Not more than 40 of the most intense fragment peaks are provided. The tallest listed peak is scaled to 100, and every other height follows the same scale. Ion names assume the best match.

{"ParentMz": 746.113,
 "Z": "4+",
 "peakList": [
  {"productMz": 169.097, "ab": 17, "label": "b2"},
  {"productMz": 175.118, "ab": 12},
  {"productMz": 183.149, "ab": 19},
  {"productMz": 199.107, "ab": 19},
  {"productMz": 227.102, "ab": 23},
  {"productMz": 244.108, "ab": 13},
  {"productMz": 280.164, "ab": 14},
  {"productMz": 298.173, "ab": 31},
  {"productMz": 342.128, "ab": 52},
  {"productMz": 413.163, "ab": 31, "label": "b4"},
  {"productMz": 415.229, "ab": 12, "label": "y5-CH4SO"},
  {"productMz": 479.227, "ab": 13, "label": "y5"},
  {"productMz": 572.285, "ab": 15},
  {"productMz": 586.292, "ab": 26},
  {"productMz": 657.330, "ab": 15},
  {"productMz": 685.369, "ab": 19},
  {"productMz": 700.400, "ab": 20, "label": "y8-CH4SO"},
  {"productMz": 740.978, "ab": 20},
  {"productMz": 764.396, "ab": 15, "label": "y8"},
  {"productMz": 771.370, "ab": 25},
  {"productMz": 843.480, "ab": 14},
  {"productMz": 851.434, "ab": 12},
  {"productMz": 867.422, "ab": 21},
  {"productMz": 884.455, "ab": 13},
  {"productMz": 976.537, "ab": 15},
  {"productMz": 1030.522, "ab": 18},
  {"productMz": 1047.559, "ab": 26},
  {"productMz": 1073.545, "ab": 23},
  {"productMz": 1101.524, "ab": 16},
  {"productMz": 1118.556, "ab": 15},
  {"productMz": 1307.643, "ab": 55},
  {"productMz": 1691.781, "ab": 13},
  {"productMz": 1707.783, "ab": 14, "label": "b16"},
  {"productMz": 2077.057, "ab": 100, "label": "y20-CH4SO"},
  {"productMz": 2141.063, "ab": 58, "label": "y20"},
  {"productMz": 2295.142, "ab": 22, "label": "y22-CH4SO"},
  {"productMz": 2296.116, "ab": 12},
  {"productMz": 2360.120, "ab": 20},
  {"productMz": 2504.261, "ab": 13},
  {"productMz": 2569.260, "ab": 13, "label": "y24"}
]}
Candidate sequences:
1. APEDPLSMPC(+57.02)TRPPSAPHYLTAIGM(+15.99)GAK	60%
Measured neutral mass: 2980.423 Da

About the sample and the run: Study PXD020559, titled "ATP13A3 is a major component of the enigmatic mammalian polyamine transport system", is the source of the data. Taxonomy: Cricetulus griseus. The sample: strain: CHO cells; material: cells; extract: membrane fraction. Proteolytic enzyme: trypsin. The measurements were made on Q Exactive HF. Note that fragments of known charge are reported as if singly charged.